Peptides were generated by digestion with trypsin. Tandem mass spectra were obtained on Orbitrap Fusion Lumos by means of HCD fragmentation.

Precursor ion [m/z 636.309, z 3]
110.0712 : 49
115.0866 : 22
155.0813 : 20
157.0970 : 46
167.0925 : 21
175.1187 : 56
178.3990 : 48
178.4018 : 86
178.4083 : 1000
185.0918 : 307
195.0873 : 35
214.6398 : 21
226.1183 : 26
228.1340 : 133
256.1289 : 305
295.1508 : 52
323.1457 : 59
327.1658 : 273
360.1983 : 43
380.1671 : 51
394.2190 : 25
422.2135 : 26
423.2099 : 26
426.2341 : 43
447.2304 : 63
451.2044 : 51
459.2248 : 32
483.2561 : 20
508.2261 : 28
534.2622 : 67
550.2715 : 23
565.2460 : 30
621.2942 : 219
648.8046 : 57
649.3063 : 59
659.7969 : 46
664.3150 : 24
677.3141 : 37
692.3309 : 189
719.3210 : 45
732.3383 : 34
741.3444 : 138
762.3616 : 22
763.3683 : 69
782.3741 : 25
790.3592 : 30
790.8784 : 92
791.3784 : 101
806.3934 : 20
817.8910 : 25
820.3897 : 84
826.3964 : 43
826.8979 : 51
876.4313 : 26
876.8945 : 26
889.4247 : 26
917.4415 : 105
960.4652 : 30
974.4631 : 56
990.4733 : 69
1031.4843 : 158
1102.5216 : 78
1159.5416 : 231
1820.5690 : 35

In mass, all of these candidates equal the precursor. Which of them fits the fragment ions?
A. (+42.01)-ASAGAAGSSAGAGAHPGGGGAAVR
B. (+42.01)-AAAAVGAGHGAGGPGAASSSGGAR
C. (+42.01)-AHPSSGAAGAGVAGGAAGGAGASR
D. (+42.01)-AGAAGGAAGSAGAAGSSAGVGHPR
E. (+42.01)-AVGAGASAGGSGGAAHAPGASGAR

(+42.01)-AAAAVGAGHGAGGPGAASSSGGAR, choice B.

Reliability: 99%
Fragment matches: 175.1187 y1, 360.1983 y4, 447.2304 y5, 534.2622 y6, 621.2942 y7, 692.3309 y8, 763.3683 y9, 820.3897 y10, 917.4415 y11, 459.2248 y11^2, 974.4631 y12, 1031.4843 y13, 1102.5216 y14, 1159.5416 y15, 648.8046 y16^2, 677.3141 y17^2, 741.3444 y19^2, 790.8784 y20^2, 826.3964 y21^2, 185.0918 b2, 256.1289 b3, 327.1658 b4, 426.2341 b5, 483.2561 b6, 876.4313 b11, 990.4733 b13, 732.3383 y19-18^2, 817.8910 y21-17^2, 157.0970 a2, 228.1340 a3, 155.0813 internal-GP, 167.0925 internal-GH-28, 195.0873 internal-GH, 226.1183 internal-PGA, 323.1457 internal-GAGH, 110.0712 imm H, 649.3063 y16^2 iso1, 791.3784 y20^2 iso1, 826.8979 y21^2 iso1